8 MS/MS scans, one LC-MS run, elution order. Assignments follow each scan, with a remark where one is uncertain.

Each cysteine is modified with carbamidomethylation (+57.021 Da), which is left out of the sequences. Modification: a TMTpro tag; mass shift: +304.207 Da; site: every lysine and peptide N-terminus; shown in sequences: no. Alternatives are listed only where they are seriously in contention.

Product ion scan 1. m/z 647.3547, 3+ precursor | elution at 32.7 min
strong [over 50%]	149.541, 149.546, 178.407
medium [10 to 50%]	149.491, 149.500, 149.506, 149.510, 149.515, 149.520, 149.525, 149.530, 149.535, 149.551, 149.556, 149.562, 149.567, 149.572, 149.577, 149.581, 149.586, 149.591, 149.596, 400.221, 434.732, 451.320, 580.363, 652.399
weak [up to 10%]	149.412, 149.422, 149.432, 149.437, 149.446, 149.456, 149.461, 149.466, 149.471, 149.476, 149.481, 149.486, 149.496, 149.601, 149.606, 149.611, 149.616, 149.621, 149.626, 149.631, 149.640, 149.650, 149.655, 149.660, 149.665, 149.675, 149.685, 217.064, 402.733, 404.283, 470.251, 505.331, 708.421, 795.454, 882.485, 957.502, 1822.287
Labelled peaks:
451.320  y1
652.399  b3
580.363  y2
882.485  y5
505.331  b2
957.502  b6
404.283  b1
795.454  y4
708.421  y3
Call: VTFM(ox)SAVSSQEK via the M+2 peak
ID confidence: high, 90%
Monoisotopic mass: 1937.0425 Da
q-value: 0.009
Precursor neutral mass: 1939.042 Da (M+2 peak)

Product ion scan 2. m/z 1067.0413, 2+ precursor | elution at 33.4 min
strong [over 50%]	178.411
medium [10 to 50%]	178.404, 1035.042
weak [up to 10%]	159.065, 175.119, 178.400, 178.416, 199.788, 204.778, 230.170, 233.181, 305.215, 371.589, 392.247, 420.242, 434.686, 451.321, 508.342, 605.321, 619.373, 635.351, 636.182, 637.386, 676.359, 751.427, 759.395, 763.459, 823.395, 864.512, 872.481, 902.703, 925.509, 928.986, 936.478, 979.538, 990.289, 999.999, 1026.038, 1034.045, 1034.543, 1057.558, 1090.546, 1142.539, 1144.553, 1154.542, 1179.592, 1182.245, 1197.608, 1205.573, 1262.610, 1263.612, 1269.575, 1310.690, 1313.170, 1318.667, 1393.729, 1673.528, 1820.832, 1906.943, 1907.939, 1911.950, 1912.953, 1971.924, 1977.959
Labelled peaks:
1035.042  parent-CH4SO(2+)
979.538  y6
508.342  y2
420.242  b1
864.512  y5
605.321  b3
1090.546  b7-CH4SO
872.481  b6-CH4SO
676.359  b4
451.321  y1
751.427  y4
1205.573  b8-CH4SO
936.478  b6
823.395  b5
305.215  whole tag
637.386  y3
1154.542  b7
1269.575  b8
1197.608  y7
1393.729  y9-CH4SO
759.395  b5-CH4SO
1318.667  b9-CH4SO
1310.690  y8
619.373  y3-H2O
1179.592  y7-H2O
392.247  a1
Call: DGQAM(ox)LW(diox)DLNEGK
ID confidence: high, 90%
Monoisotopic mass: 2132.0705 Da
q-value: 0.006
Precursor neutral mass: 2132.068 Da

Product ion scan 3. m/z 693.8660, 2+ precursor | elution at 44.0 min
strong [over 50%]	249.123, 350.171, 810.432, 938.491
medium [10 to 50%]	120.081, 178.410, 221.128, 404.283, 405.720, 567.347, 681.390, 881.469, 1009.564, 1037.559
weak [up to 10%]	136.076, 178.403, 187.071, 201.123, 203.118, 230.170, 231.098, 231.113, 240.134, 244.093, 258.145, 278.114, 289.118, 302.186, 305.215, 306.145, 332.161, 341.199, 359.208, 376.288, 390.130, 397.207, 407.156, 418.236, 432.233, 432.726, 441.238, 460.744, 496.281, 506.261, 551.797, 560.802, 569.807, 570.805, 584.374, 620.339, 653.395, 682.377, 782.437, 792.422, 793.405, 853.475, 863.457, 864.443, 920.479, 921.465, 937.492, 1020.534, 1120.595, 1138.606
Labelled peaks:
938.491  b6
249.123  y2
810.432  b4
350.171  y3
404.283  b1
120.081  imm(F)
681.390  b3
881.469  b5
567.347  b2
1037.559  b7
1009.564  a7
782.437  a4
376.288  a1
921.465  b6-NH3
1120.595  b8-H2O
920.479  b6-H2O
853.475  a5
258.145  int GVT
305.215  whole tag
1138.606  b8
240.134  int GVT-H2O
332.161  y3-H2O
244.093  int NE
278.114  int YN
506.261  y5
201.123  int VT
407.156  int YNE
136.076  imm(Y)
864.443  b5-NH3
863.457  b5-H2O
653.395  a3
792.422  b4-H2O
793.405  b4-NH3
1020.534  b7-NH3
231.113  y2-H2O
Call: VYNEAGVTFT(-h2o)
ID confidence: high, 90%
Monoisotopic mass: 1385.7152 Da
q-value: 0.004
Precursor neutral mass: 1385.717 Da

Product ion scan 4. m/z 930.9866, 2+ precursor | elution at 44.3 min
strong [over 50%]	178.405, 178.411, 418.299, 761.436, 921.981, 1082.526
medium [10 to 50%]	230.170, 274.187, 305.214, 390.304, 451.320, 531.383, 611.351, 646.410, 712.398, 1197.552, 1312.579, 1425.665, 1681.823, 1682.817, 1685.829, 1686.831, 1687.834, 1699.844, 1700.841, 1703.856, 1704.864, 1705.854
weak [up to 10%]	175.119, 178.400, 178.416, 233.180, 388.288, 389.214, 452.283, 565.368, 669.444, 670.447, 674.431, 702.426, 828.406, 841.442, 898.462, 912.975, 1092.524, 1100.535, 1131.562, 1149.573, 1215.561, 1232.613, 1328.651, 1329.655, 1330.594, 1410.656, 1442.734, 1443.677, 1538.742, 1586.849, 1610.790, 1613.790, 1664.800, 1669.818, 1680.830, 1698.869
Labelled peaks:
921.981  parent-H2O(2+)
1082.526  y6-H2O
418.299  b1
761.436  b4
646.410  b3
390.304  a1
531.383  b2
305.214  whole tag
1197.552  y7-H2O
1425.665  y9-H2O
712.398  y3
451.320  y1
611.351  y2
1312.579  y8-H2O
1215.561  y7
898.462  y5
1100.535  y6
1443.677  y9
1149.573  b7
1410.656  b9
1131.562  b7-H2O
841.442  y4
1232.613  b8-H2O
1330.594  y8
Call: ILDDW(ox)GETCK
ID confidence: high, 90%
Monoisotopic mass: 1859.9584 Da
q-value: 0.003
Precursor neutral mass: 1859.959 Da

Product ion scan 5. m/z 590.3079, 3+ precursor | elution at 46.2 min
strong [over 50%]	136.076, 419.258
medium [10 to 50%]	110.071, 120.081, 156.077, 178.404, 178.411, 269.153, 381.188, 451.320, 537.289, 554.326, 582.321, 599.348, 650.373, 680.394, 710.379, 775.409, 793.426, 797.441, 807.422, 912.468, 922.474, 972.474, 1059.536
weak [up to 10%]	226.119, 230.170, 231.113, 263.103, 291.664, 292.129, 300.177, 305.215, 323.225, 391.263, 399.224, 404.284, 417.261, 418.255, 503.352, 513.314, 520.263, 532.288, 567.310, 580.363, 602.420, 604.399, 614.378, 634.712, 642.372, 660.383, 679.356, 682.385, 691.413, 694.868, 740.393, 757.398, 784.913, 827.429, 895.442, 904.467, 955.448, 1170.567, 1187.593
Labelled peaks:
419.258  b1
136.076  imm(Y)
912.468  y7
120.081  imm(F)
1059.536  y8
582.321  b2
156.077  y1
797.441  y6
710.379  b3
110.071  imm(H)
650.373  y5
554.326  a2
537.289  y4
381.188  y3
972.474  b5
807.422  b10(2+)
305.215  whole tag
1170.567  y9-NH3
399.224  y6(2+)
263.103  int FD
682.385  a3
694.868  b8(2+)
955.448  b5-NH3
532.288  int DFLR
417.261  int FLR
391.263  a1
1187.593  y9
226.119  int PQ
895.442  y7-NH3
292.129  int YQ
520.263  y4-NH3
Call: NYQFDFLRPQH
ID confidence: very high, 99%
Monoisotopic mass: 1767.9017 Da
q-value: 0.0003
Precursor neutral mass: 1767.902 Da
Termini: one end was not made by the enzyme

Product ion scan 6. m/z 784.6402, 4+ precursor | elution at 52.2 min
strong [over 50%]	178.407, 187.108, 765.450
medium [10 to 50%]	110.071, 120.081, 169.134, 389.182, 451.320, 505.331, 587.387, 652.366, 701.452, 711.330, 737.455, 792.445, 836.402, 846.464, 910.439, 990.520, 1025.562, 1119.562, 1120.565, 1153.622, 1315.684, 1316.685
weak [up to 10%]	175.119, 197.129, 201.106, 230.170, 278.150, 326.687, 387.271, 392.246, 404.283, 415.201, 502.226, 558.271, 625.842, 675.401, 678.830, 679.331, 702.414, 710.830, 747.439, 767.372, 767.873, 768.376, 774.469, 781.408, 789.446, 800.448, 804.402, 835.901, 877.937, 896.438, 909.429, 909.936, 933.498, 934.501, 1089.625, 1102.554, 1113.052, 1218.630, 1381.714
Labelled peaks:
1120.565  y11+i
652.366  b3
990.520  y10
1119.562  y11
505.331  b2
910.439  b13(2+)+2i
836.402  b12(2+)+i
587.387  y5
1316.685  y13+i
846.464  y8
711.330  b10(2+)+i
110.071  imm(H)
1315.684  y13
120.081  imm(F)
934.501  y9+i
781.408  b4
392.246  b1
175.119  y1
768.376  b11(2+)+2i
909.936  b13(2+)+i
710.830  b10(2+)
702.414  y6
835.901  b12(2+)
767.873  b11(2+)+i
387.271  y3
933.498  y9
1218.630  y12
767.372  b11(2+)
909.429  b13(2+)
789.446  y7
Call: SIM(ox)EECGGVHIHFPVEGSGSDTVVIR via the M+3 peak
ID confidence: very high, 99%
Monoisotopic mass: 3131.5341 Da
Precursor neutral mass: 3134.532 Da (M+3 peak)

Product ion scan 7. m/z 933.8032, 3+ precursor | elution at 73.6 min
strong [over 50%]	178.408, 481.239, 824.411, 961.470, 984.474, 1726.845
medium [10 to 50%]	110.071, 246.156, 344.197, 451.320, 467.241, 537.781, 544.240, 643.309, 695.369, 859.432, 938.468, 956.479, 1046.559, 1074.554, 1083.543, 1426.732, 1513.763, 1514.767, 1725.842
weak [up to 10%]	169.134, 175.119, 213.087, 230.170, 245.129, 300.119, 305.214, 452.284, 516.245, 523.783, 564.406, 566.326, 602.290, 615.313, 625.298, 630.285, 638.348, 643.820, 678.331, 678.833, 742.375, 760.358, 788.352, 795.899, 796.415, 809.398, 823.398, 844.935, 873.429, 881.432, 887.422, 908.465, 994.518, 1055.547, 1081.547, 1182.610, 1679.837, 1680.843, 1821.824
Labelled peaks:
481.239  b5(2+)
984.474  y10
824.411  b4
961.470  b5
1726.845  y17+i
110.071  imm(H)
1074.554  b6
1725.842  y17
246.156  y2
1083.543  y11
537.781  b6(2+)
695.369  b3
1514.767  y15+i
544.240  int PDSPF
1513.763  y15
1426.732  y14
643.309  int PDSPFV
1046.559  a6
344.197  int PFV
809.398  b11(2+)
300.119  int PDS
788.352  y8
245.129  int PF
796.415  a4
887.422  y9
452.284  b1
175.119  y1
566.326  b2
1182.610  y12
602.290  y6
643.820  b8(2+)
213.087  int PD
908.465  b13(2+)
305.214  whole tag
Call: FNEEHIPDSPFVVPVAS(fo)PSGDAR
ID confidence: low, 55%
Next best: FNEEHIPDSPFVVPVASPS(fo)GDAR (very low, 25%)
Precursor neutral mass: 2798.388 Da

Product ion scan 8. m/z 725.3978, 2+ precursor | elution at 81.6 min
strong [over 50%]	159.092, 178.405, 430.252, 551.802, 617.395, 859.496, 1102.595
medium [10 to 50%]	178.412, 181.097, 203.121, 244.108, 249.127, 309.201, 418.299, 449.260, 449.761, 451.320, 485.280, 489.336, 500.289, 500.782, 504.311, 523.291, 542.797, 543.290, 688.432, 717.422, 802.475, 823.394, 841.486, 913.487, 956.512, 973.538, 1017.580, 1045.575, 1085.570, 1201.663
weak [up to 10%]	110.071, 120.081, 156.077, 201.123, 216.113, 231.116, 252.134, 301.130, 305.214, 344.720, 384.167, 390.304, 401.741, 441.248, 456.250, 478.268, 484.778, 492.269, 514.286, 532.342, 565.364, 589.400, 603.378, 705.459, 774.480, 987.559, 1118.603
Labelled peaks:
859.496  b6
617.395  b3
159.092  imm(W)
1102.595  b8
249.127  y2
802.475  b5
688.432  b4
418.299  b1
489.336  b2
1017.580  a7
1085.570  b8-NH3
1045.575  b7
244.108  int GW
841.486  b6-H2O
1201.663  b9
301.130  int GWG
390.304  a1
305.214  whole tag
589.400  a3
774.480  a5
231.116  y2-H2O
216.113  int GW-CO
Call: LAQANGWGVMV
ID confidence: very high, 99%
Monoisotopic mass: 1448.7771 Da
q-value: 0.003
Precursor neutral mass: 1448.781 Da
Termini: one end was not made by the enzyme

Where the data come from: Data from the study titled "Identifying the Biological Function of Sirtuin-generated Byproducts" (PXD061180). This one is from Homo sapiens. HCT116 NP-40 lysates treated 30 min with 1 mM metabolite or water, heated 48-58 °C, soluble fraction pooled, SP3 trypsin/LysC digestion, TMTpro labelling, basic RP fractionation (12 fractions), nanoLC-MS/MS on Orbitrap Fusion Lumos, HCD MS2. Sample details: strain: HCT116; material: cell lysate; extract: soluble fraction after 48-58 °C heat gradient; multiplexed treatments: water control, O-acetyl-ADP-ribose, ADP-ribose, nicotinamide, NAD, AMP (1 mM each). The protein sample was treated with trypsin for digestion. Tandem mass spectra were obtained on Orbitrap Fusion Lumos by means of HCD fragmentation.